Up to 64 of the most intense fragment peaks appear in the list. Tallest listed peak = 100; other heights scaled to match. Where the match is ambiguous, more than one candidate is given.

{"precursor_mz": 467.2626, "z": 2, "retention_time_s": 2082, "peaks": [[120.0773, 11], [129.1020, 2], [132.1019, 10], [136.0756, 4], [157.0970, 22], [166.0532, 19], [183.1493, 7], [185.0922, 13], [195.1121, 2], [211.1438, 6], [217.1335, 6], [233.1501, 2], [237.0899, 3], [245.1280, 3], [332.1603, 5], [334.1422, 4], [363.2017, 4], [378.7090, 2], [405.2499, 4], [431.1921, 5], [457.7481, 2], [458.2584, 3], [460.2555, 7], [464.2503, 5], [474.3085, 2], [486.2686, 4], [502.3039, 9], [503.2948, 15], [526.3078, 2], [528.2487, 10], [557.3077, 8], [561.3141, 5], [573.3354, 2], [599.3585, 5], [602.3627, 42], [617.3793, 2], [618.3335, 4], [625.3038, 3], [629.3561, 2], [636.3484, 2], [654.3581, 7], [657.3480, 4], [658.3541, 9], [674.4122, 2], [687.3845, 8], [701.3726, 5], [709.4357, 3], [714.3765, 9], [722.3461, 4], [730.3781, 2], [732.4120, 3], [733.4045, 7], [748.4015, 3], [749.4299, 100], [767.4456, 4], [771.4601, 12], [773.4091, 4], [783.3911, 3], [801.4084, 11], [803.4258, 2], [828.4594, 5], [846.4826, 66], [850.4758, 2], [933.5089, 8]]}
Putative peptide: SPFVRNTL (0.99)
PTMs: none
Calculated mass: 932.5080 Da
Intensity explained: 55%
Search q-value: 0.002
Observed mass: 932.511 Da
Fragment matches: y1 132.1019, a2 157.0970, b2 185.0922, PF-CO internal 217.1335, y2 233.1501, PF internal 245.1280, b3 332.1603, precursor-H2O 2+ 458.2584, y4-NH3 486.2686, y4 503.2948, y5 602.3627, b6 701.3726, y6 749.4299, y7 846.4826, precursor 933.5089

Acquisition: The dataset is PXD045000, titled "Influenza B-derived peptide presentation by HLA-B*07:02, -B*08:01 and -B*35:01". The sample comes from Homo sapiens. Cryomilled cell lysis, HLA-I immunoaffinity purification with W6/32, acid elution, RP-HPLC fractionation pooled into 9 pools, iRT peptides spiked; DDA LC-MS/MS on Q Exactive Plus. Recorded for this sample: strain: C1R.B*07:02; material: B-lymphoblastoid cells; genotype: transfected with HLA-B*07:02; treatment: uninfected; extract: HLA class I peptides immunopurified with W6/32 antibody; fraction: pool 5. No protease digestion was performed before the peptides were measured.